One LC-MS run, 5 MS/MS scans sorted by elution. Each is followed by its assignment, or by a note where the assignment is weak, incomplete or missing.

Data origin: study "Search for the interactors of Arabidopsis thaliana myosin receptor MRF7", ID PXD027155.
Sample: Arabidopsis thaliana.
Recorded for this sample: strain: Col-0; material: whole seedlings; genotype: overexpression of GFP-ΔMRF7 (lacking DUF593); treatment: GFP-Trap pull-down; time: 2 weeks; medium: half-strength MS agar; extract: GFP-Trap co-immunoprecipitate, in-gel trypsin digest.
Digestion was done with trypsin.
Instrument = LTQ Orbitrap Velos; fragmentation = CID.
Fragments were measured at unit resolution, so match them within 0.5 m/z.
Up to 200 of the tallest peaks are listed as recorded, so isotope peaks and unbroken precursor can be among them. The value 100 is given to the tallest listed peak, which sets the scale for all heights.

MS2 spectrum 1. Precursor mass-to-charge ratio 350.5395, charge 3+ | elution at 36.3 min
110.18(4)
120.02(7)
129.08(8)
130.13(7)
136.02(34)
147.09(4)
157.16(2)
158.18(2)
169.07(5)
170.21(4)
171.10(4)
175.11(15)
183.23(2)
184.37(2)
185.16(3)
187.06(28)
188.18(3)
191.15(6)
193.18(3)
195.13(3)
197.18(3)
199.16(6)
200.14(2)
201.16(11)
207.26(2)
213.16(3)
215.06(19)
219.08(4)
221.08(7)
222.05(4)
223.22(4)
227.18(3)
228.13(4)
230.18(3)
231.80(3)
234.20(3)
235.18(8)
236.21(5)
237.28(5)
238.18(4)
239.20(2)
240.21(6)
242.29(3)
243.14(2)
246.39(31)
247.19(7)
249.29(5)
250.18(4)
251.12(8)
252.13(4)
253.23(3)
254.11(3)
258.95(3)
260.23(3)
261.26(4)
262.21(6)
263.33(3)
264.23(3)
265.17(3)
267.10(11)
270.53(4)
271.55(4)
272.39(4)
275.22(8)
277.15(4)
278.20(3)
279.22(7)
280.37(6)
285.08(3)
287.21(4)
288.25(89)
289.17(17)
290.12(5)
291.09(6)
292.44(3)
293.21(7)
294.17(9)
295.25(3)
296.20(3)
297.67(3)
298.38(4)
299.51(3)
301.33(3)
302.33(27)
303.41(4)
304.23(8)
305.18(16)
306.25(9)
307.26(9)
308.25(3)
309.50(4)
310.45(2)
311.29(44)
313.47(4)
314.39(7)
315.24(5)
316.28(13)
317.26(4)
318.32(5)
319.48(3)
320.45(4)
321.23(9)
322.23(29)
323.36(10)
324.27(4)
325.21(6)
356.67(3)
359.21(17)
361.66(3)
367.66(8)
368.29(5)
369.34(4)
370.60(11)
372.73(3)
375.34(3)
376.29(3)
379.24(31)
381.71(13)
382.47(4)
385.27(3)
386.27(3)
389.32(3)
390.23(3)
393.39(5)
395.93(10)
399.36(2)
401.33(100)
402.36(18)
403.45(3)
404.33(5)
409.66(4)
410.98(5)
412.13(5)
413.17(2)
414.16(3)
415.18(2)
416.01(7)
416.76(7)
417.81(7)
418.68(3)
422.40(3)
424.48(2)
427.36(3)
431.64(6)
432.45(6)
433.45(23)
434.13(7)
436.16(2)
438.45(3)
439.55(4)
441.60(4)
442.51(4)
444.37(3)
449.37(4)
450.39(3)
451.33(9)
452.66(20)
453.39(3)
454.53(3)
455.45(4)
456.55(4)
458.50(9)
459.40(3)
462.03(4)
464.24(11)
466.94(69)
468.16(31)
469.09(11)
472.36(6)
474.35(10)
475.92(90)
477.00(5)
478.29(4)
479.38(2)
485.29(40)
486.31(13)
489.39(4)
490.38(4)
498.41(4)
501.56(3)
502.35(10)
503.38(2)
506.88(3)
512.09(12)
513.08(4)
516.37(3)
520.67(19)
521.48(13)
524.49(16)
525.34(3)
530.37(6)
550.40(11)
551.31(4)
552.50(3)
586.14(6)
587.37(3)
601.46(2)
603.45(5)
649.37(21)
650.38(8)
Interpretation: VKEYELLR
Match probability: 75%
Precursor neutral mass: 1048.597 Da
Interpreted peaks: 175.11 y1 +R, 288.25 y2 +L, 401.33 y3 +L, 201.16 y3++, 530.37 y4 +E, 475.92 y7++ +KEY, 649.37 b5, 381.71 b6++ +L, 502.35 b4-H2O, 136.02 imm Y, 402.36 y3 isotope, 503.38 b4-H2O isotope, 650.38 b5 isotope

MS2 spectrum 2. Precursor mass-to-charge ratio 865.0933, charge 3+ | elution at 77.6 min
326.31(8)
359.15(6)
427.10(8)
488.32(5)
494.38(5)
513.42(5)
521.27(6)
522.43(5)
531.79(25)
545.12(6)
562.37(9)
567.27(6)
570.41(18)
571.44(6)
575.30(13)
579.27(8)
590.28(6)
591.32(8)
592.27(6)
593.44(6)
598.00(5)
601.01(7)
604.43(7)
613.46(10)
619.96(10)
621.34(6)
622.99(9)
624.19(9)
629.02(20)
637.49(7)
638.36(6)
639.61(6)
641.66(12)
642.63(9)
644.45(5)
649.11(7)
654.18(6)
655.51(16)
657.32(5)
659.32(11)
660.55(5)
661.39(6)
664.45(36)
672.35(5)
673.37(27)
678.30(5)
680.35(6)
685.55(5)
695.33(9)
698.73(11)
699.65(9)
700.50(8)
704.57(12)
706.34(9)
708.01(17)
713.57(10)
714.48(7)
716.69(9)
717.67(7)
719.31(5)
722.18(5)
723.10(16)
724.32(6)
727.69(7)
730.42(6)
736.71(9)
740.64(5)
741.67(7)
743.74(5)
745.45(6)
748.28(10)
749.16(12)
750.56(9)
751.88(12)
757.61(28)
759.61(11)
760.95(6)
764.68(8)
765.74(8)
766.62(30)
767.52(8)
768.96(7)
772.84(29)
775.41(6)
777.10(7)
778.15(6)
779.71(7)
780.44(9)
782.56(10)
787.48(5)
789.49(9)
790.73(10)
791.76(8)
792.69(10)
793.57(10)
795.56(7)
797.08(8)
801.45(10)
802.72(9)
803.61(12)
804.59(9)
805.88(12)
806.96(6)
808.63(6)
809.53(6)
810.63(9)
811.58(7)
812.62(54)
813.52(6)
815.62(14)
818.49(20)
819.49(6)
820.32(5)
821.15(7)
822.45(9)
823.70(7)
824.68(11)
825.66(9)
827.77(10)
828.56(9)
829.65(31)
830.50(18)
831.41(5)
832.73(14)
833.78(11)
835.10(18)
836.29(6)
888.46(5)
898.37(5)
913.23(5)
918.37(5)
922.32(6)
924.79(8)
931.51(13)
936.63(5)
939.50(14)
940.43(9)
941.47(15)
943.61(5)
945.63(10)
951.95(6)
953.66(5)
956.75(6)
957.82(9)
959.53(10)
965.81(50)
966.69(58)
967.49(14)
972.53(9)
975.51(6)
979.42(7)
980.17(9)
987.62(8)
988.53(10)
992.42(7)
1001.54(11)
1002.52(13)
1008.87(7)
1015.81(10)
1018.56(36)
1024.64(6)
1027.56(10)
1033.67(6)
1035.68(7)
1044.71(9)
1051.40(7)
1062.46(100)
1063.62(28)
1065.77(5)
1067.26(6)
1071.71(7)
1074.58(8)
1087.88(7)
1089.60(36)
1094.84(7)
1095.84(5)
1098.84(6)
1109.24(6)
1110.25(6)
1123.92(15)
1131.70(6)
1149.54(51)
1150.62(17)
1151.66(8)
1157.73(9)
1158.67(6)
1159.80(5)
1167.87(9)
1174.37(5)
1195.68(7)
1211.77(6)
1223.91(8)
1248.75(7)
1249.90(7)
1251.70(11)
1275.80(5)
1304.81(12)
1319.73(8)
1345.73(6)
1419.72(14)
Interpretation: none found
Precursor neutral mass: 2592.258 Da

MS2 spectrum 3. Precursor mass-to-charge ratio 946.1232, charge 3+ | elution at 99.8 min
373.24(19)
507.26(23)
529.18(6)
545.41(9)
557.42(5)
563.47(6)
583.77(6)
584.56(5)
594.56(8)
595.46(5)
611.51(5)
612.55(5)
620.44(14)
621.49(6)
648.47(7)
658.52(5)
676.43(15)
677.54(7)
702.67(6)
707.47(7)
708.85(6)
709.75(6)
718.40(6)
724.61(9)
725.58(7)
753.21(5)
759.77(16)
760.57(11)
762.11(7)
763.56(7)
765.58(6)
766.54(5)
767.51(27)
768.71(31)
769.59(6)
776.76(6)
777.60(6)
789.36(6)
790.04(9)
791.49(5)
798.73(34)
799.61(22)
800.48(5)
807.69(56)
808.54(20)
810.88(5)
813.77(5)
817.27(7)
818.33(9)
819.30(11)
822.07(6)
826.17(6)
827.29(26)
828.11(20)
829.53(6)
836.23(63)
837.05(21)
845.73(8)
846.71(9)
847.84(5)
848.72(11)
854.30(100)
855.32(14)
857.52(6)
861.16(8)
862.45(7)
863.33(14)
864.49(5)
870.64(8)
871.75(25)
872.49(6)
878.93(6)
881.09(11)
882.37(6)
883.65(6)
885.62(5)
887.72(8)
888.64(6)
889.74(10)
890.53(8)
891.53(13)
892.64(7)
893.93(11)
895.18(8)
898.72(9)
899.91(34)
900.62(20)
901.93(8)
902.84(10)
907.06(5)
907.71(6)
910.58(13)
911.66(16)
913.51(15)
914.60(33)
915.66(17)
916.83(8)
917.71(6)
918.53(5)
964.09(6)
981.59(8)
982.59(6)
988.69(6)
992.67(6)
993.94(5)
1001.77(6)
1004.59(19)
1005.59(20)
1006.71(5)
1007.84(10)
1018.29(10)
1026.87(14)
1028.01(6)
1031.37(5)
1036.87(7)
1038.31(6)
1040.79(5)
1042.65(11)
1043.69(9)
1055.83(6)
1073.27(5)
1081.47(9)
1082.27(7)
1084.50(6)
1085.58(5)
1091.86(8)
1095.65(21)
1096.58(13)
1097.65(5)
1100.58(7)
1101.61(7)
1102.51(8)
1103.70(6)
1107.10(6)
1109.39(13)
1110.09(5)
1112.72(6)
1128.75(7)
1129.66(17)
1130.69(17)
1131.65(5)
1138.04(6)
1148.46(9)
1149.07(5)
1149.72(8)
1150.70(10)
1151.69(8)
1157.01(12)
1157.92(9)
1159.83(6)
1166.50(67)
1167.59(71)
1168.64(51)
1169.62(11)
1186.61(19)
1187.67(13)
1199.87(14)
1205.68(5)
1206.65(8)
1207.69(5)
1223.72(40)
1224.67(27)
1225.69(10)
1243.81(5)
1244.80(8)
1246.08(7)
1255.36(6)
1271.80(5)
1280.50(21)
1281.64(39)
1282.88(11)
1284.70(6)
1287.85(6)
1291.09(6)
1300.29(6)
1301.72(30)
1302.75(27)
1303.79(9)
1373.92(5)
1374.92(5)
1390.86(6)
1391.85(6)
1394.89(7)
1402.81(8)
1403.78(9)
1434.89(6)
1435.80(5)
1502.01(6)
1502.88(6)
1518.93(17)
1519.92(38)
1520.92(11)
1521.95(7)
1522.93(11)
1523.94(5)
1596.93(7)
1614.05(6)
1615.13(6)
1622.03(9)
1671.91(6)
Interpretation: HTGPGILSM[Oxidation]ANAGPNTN[Deamidated]GSQFFIC[Carbamidomethyl]TVK
Match probability: 95%
Elemental formula: C122H190N34O40S2
Mass error: +5.6 ppm
Backbone bonds with an ion: 17 of 26
Precursor neutral mass: 2835.348 Da
Interpreted peaks: 507.26 y4, 620.44 y5 +I, 767.51 y6 +F, 914.60 y7 +F, 1042.65 y8 +Q, 1129.66 y9 +S, 1186.61 y10 +G, 1301.72 y11 +N[Deamidated], 1402.81 y12 +T, 807.69 y14++ +PN, 836.23 y15++ +G, 871.75 y16++ +A, 964.09 y18++ +AN, 563.47 b6, 676.43 b7 +L, 763.56 b8 +S, 910.58 b9 +M[Oxidation], 981.59 b10 +A, 1095.65 b11 +N, 1223.72 b13 +AG, 768.71 b16++ +PNT, 854.30 b18++ +N[Deamidated]G, 1109.39 b22++, 545.41 b6-H2O, 621.49 y5 isotope, 677.54 b7 isotope, 915.66 y7 isotope, 982.59 b10 isotope, 1043.69 y8 isotope, 1096.58 b11 isotope, 1187.67 y10 isotope, 1224.67 b13 isotope

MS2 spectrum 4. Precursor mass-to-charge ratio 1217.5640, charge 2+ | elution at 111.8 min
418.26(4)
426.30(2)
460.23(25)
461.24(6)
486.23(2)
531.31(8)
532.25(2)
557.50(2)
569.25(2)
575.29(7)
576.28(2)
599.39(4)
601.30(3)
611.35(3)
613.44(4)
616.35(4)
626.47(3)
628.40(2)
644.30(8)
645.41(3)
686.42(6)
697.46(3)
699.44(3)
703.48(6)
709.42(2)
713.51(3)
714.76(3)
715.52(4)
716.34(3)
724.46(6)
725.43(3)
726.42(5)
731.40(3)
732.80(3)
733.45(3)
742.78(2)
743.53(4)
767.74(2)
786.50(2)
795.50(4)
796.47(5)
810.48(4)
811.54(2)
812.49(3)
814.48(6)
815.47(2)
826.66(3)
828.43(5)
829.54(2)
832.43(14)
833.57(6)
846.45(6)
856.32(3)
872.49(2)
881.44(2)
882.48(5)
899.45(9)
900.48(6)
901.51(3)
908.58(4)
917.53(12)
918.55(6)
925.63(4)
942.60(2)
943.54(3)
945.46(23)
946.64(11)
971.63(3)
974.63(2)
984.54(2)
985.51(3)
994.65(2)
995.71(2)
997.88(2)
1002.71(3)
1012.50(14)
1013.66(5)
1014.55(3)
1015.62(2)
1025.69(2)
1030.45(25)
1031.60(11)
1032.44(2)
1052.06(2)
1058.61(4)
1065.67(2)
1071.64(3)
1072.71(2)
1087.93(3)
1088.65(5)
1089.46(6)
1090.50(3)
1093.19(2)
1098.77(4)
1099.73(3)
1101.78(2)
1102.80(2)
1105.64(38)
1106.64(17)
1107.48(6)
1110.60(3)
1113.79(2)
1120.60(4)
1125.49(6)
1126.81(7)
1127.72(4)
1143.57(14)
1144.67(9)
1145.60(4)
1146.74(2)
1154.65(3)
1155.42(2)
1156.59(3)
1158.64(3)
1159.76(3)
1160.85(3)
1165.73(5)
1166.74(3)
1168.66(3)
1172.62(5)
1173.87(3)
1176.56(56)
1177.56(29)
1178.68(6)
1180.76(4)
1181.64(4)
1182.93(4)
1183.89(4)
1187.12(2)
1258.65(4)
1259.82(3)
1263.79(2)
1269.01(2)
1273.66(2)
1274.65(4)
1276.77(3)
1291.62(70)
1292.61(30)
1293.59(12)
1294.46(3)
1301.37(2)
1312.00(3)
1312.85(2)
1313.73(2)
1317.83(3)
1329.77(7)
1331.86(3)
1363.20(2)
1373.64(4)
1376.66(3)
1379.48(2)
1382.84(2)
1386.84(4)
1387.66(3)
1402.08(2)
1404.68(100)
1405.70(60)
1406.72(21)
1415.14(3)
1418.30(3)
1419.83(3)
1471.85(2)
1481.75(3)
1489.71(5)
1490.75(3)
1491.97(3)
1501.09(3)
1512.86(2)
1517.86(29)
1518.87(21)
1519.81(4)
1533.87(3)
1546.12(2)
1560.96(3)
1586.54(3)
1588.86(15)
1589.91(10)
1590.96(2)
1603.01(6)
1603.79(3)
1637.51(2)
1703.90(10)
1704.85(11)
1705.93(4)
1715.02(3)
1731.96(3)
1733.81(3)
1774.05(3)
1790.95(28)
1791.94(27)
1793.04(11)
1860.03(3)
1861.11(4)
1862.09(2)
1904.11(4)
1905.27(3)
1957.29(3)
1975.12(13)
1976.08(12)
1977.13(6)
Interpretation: no reliable match
Precursor neutral mass: 2433.113 Da

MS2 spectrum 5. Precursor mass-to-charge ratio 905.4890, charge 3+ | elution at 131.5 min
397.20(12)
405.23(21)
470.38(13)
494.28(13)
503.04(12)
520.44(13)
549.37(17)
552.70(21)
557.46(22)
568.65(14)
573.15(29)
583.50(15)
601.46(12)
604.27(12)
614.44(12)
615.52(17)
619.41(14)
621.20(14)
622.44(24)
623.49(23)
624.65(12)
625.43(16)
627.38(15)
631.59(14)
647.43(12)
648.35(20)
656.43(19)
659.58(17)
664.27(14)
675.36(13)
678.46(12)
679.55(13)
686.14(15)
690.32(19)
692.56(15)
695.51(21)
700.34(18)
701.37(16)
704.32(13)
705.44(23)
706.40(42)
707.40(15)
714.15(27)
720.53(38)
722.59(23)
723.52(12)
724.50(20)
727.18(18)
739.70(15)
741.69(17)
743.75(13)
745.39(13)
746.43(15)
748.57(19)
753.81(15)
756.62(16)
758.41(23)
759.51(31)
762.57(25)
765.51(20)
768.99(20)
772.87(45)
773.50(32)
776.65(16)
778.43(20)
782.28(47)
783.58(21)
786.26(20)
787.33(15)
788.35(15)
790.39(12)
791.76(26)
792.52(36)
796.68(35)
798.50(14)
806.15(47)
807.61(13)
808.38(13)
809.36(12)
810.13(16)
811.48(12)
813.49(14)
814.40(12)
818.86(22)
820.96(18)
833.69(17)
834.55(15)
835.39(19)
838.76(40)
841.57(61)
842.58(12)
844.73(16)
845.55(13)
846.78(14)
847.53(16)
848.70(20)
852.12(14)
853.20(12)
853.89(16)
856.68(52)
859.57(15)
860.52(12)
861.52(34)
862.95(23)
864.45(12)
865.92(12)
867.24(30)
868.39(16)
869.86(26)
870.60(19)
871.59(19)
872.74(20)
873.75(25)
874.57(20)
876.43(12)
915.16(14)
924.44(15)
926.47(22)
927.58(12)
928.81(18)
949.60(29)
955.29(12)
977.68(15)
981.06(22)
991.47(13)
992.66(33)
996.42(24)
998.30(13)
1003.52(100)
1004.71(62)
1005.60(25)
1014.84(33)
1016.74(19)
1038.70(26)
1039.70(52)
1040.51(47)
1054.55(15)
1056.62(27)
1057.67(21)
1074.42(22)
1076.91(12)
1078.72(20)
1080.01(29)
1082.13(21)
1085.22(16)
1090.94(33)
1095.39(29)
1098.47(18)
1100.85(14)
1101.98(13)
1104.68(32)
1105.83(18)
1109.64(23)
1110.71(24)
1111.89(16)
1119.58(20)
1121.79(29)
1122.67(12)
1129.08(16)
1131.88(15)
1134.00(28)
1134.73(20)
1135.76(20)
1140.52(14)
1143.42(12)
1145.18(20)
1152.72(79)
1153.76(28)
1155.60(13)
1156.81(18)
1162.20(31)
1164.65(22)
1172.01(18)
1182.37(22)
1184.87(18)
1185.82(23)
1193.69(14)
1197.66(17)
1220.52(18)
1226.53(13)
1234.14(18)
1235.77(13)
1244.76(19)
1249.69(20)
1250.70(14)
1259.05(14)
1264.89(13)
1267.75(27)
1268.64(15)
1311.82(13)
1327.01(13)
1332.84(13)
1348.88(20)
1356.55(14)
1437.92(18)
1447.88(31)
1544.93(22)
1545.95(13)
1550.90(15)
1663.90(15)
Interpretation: LLIDNVEELLPVVYTPTVGEAC[Propionamide]QK
Match probability: 35%
Precursor neutral mass: 2713.445 Da
Interpreted peaks: 706.40 y6, 1003.52 y9 +PTV, 1104.68 y10 +T, 1267.75 y11 +Y, 782.28 y14++ +PVV, 838.76 y15++ +L, 1244.76 y22++, 926.47 b8, 1039.70 b9 +L, 1152.72 b10 +L, 1348.88 b12 +PV, 1447.88 b13 +V, 806.15 b14++ +Y, 856.68 b15++ +T, 1134.73 b10-H2O, 724.50 b13++ or y13-H2O++, 1249.69 b11 or y11-H2O, 707.40 y6 isotope, 927.58 b8 isotope, 1004.71 y9 isotope, 1105.83 y10 isotope, 1153.76 b10 isotope, 1268.64 y11 isotope